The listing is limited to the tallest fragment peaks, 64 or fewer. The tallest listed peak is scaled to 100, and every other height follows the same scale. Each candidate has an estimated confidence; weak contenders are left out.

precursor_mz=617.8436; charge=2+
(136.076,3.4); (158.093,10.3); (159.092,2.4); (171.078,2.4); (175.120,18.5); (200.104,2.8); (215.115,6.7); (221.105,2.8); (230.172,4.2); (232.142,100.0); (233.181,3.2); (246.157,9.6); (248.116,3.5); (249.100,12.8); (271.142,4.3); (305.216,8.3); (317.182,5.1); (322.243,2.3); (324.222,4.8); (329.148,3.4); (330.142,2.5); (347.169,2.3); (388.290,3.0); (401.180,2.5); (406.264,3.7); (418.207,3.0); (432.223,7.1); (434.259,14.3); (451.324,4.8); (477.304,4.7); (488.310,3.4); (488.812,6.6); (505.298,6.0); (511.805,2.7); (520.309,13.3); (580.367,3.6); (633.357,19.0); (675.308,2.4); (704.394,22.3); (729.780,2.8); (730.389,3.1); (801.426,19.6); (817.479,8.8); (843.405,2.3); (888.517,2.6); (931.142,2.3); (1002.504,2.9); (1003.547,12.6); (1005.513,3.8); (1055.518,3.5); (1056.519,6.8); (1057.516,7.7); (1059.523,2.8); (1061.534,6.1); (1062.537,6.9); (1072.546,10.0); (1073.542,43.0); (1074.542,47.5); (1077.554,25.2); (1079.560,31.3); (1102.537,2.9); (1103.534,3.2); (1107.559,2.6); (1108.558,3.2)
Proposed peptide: [TMTpro]-EAQALADGR
Reliability: firm
Theoretical neutral mass: 1233.6638 Da
Mass error: +7.2 ppm
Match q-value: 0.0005
Observed mass: 1233.673 Da
Marked peaks:
y(2): 232.142
b(4): 704.394
y(8): 801.426
b(3): 633.357
y(1): 175.120
b(1): 434.259
b(7): 1003.547
y(1)-17: 158.093
b(5): 817.479
cleaved tag: 305.216
y(2)-17: 215.115
b(2): 505.298
a(2): 477.304
internal AQA: 271.142
a(1): 406.264
y(7): 730.389
y(4): 418.207
internal AQ: 200.104
b(6): 888.517
y(4)-17: 401.180
y(3)-17: 330.142
y(3): 347.169

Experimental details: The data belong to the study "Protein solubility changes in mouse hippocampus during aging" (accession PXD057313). Source organism: Mus musculus. The study examines how protein solubility changes in the mouse hippocampus during aging, profiling soluble and insoluble protein fractions. Samples from different ages and fractions were labelled with 18-plex TMT, pooled, and fractionated by basic pH reverse phase chromatography, so each run holds all conditions. Sample conditions: run type: fraction series; material: hippocampus; fraction: 20. Cleavage enzyme: trypsin. Acquisition: HCD on Orbitrap Exploris 480.